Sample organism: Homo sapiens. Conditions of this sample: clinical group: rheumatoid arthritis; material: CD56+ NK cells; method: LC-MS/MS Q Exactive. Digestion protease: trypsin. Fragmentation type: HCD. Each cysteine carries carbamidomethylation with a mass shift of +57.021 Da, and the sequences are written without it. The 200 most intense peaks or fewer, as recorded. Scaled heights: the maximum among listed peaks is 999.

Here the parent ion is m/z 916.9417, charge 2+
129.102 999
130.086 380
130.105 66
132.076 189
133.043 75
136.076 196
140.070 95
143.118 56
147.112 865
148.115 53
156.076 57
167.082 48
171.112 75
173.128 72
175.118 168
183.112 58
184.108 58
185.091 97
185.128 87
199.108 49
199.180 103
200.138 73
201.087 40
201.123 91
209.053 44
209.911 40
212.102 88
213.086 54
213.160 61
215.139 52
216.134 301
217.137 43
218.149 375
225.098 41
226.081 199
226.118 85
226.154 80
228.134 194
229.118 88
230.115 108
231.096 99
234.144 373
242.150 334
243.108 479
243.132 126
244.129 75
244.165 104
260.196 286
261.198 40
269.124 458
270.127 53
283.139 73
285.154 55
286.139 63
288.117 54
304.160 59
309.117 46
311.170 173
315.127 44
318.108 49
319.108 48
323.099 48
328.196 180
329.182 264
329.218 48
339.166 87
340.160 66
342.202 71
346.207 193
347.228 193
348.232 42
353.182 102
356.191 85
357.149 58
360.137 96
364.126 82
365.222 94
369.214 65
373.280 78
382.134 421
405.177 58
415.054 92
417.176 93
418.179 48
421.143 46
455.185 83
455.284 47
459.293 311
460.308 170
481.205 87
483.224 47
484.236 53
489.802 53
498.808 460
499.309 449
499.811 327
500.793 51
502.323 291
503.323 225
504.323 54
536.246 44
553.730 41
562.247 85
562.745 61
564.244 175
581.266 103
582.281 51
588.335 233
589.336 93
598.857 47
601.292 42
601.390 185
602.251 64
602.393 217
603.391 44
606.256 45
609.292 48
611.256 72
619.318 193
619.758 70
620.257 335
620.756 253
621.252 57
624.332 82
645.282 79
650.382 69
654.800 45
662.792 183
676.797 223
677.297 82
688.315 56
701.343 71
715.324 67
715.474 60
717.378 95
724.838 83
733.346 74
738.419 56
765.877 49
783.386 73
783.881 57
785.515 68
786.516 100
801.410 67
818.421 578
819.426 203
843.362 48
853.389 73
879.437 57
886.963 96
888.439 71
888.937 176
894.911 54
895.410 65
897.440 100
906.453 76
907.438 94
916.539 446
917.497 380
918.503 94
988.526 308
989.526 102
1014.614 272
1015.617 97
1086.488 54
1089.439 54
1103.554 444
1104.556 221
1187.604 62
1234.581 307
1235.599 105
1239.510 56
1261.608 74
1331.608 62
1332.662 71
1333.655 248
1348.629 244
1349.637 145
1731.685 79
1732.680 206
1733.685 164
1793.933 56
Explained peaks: 147.112 [y(1)], 218.149 [y(2)], 346.207 [y(3)], 459.293 [y(4)], 588.335 [y(5)], 717.378 [y(6)], 818.421 [y(7)], 988.526 [y(9)], 1103.554 [y(10)], 1234.581 [y(11)], 1348.629 [y(12)], 242.150 [b(3)], 356.191 [b(4)], 129.102 [y(1)-18], 130.086 [y(1)-17], 200.138 [y(2)-18], 201.123 [y(2)-17], 328.196 [y(3)-18], 329.182 [y(3)-17], 609.292 [y(11)-17^2], 1331.608 [y(12)-17], 339.166 [b(4)-17], 581.266 [b(6)-17], 907.438 [prec-18^2], 285.154 [int GIN], 286.139 [int DAV], 318.108 [int MDA], 357.149 [int NQN], 360.137 [int TEE], 417.176 [int MDAV], 130.105 [y(1)-18+i], 148.115 [y(1)+i], 418.179 [int MDAV+i], 589.336 [y(5)+i], 819.426 [y(7)+i], 989.526 [y(9)+i], 1104.556 [y(10)+i], 1349.637 [y(12)+i]
First choice: AGINQNMDAVTEELQAK as its M+1 isotope (likely); AGINQ(deam)NMDAVTEELQAK (unlikely)
Protein's organism: Homo sapiens
Observed mass: 1831.869 Da (M+1 peak)